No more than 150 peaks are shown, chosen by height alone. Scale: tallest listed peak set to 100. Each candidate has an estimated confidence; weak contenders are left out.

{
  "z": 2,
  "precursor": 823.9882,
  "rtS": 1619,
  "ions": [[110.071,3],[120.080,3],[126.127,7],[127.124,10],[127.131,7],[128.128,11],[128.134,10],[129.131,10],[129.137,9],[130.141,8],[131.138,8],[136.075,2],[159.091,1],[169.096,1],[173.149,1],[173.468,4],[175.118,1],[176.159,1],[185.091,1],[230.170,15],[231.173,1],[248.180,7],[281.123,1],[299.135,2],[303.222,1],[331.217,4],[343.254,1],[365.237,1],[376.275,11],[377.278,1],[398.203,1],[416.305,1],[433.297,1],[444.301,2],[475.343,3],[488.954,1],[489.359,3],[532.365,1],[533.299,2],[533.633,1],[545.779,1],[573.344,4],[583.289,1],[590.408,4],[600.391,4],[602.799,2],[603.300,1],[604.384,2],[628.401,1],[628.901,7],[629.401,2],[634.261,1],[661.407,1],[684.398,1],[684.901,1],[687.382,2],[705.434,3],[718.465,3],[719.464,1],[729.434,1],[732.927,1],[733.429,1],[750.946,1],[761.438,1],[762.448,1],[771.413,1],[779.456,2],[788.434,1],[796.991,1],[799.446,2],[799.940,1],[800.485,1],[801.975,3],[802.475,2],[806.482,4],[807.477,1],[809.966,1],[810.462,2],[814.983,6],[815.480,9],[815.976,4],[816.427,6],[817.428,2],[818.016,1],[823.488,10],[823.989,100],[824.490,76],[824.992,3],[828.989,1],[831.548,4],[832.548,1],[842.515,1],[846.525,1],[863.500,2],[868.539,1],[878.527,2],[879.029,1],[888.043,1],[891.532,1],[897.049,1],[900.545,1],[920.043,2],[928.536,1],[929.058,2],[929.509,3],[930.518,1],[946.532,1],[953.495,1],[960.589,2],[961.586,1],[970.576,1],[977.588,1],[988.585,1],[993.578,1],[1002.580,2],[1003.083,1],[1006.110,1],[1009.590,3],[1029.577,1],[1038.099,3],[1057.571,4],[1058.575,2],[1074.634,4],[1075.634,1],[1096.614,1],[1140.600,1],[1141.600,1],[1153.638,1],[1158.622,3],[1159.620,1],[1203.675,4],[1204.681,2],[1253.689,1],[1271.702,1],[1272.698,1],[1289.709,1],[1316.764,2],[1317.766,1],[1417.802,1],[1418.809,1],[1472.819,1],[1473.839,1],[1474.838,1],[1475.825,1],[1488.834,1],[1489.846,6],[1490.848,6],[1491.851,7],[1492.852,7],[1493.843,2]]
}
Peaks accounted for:
reporter ion: 126.127
reporter ion: 127.124
reporter ion: 127.131
reporter ion: 128.128
reporter ion: 128.134
reporter ion: 129.131
reporter ion: 129.137
reporter ion: 130.141
reporter ion: 131.138
intact tag: 230.170
intact tag isotope: 231.173
a(1): 303.222
b(1): 331.217
y(1): 376.275
y(1) isotope: 377.278
a(2): 416.305
b(2): 444.301
y(2): 489.359
b(3): 573.344
y(3): 590.408
b(4): 687.382
y(4): 718.465
y(4) isotope: 719.464
a(5): 788.434
parent-H2O(2+): 814.983
parent-NH3(2+): 815.480
parent-NH3(2+) isotope: 815.976
b(5): 816.427
b(5) isotope: 817.428
parent(2+): 823.989
parent(2+) isotope: 824.490
parent(2+) 2nd isotope: 824.992
y(5): 831.548
y(5) isotope: 832.548
b(6): 929.509
b(6) isotope: 930.518
y(6): 960.589
y(6) isotope: 961.586
a(7): 1029.577
b(7): 1057.571
b(7) isotope: 1058.575
y(7): 1074.634
y(7) isotope: 1075.634
b(8)-H2O: 1140.600
b(8)-H2O isotope: 1141.600
b(8): 1158.622
b(8) isotope: 1159.620
y(8): 1203.675
y(8) isotope: 1204.681
b(9)-H2O: 1253.689
b(9): 1271.702
b(9) isotope: 1272.698
y(9): 1316.764
y(9) isotope: 1317.766
Ranked matches:
1) [+229.1629]-TLENELQTLK[+229.1629], 99%
Formula: C67[13C]8H129N15[15N]2O23
Precursor mass error: -2.3 ppm
Intensity explained: 68%
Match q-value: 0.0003
Protein: Protein MLP1 homolog (MLP1, G0SA56)
Residues: 100-109
Observed mass: 1645.962 Da
Residues the ladder does not order: none

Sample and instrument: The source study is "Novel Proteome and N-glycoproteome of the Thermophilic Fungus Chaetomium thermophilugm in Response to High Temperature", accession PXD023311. Organism of origin: Thermochaetoides thermophila. Sample details: strain: CGMCC 3.17990; material: mycelium; medium: CCM medium; time: 3 days growth; temperature: 30, 50 and 55 °C mixed in one TMT set; fraction: 18. Protease used: trypsin. MS2 spectra: HCD, acquired on Q Exactive Plus.